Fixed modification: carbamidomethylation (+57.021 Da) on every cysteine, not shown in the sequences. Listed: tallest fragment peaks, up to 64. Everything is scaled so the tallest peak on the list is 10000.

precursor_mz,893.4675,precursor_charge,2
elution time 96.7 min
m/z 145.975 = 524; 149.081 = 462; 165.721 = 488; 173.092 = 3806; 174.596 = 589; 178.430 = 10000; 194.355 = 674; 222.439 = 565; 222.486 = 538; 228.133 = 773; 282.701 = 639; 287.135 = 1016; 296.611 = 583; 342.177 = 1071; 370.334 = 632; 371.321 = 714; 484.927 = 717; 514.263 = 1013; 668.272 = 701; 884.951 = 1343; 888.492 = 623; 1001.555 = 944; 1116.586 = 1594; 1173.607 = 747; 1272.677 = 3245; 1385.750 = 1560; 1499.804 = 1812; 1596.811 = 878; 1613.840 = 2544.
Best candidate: VALFRDWIDGVLNNPG (confidence 90%)
PTMs: none | Error: -0.3 ppm | Explained intensity: 55% | Source protein: Azurocidin (AZU1, P20160) | Location: 232-247 | Organism: Homo sapiens | Peptide ends: one end was not made by the enzyme
Fragment ions: y2 173.09, int(LN) 228.13, y3 287.14, int(LNN) 342.18, y5 514.26, parent-NH3^2 884.95, b8 1001.56, b9 1116.59, b10 1173.61, b11 1272.68, b12 1385.75, b13 1499.80, b14-NH3 1596.81, b14 1613.84

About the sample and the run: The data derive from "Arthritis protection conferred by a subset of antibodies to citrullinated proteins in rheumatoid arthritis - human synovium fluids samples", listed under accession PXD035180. Organism(s): Homo sapiens. Recorded for this sample: material: synovial fluid, immunoprecipitated; clinical group: rheumatoid arthritis. Proteolytic enzyme: trypsin. Note that the data were acquired on Orbitrap Fusion Lumos with HCD fragmentation.